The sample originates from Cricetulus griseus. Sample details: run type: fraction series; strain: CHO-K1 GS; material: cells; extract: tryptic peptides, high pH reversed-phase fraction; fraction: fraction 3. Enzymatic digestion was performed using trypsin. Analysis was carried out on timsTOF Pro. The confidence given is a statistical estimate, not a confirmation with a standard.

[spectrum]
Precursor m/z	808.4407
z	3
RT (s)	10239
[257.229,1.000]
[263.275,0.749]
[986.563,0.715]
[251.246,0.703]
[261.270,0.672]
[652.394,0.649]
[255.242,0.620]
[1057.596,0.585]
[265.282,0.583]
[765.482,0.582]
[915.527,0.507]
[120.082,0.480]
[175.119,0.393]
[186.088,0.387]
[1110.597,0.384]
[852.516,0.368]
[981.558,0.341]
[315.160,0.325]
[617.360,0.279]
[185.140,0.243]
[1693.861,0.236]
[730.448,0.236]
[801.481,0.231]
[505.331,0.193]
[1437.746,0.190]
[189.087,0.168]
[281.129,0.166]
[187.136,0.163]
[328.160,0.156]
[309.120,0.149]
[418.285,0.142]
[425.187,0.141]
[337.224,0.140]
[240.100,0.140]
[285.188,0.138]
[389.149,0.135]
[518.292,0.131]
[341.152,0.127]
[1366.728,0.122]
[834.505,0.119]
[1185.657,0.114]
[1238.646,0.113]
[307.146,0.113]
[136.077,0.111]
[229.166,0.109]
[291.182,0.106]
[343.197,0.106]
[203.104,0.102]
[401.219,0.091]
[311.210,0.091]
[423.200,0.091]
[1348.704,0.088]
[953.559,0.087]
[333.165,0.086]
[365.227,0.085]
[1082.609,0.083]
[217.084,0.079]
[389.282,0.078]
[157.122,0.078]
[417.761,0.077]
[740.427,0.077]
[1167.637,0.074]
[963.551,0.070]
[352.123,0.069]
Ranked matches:
1. [TMTpro]-LSFLSEEQQAANALVETIR (firm)
Mods: a TMTpro tag on the N-terminus | Elemental formula: C100[13C]7H176N26[15N]2O35 | Calculated mass: 2422.3028 Da | Share of listed intensity explained: 50%
Assignments:
120.08 → immonium F
175.12 → y_1
186.09 → int AN
328.16 → int QQA
505.33 → b_2
518.29 → y_4
617.36 → y_5
652.39 → b_3
730.45 → y_6
765.48 → b_4
801.48 → y_7
834.51 → b_5-18
852.52 → b_5
915.53 → y_8
953.56 → a_6
963.55 → b_6-18
981.56 → b_6
986.56 → y_9
1057.60 → y_10
1082.61 → a_7
1110.60 → b_7
1167.64 → y_11-18
1185.66 → y_11
1238.65 → b_8
1348.70 → b_9-18
1366.73 → b_9
1437.75 → b_10
1693.86 → b_13